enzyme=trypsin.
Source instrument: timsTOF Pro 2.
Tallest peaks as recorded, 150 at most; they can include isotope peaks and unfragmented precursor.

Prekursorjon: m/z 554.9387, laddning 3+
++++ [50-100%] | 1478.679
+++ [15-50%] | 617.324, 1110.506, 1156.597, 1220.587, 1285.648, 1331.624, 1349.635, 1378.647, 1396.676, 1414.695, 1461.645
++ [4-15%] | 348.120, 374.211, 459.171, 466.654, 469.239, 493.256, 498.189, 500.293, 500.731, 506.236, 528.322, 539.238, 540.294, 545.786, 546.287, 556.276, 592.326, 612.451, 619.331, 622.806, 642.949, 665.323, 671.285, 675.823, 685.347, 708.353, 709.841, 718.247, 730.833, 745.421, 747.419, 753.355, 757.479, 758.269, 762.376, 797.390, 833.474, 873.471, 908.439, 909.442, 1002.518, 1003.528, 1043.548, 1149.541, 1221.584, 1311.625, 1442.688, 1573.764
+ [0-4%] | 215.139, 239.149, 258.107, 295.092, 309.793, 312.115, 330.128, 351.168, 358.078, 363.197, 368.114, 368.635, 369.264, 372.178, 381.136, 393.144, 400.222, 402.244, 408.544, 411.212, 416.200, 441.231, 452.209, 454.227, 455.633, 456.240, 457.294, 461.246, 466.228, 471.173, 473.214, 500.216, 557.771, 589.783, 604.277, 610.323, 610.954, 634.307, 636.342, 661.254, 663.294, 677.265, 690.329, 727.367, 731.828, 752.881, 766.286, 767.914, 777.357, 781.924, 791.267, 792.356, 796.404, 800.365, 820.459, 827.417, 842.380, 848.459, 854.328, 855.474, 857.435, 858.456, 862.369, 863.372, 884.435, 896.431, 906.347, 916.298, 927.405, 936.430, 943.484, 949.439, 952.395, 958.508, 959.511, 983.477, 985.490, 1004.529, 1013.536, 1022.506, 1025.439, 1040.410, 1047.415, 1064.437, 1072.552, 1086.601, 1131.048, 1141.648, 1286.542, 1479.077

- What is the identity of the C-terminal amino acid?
  R = arginine.

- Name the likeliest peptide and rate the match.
  ALEEAM(+15.99)EQKAELER (confidence 99%)

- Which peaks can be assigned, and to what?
  546.287 (y4), 617.324 (y5), 745.421 (y6), 873.471 (y7), 1002.518 (y8), 1149.541 (y9), 1220.587 (y10), 1349.635 (y11), 1478.679 (y12), 400.222 (y3-NH3), 855.474 (y7-H2O), 985.490 (y8-NH3), 493.256 (y8-NH3 2+), 1156.597 (y10-CH4SO), 1331.624 (y11-H2O), 1461.645 (y12-NH3), 730.833 (y12-H2O 2+), 1573.764 (y13-H2O), 330.128 (internal EEA), 348.120 (internal EAM(+15.99)), 372.178 (internal LEE), 1221.584 (y10 M+1)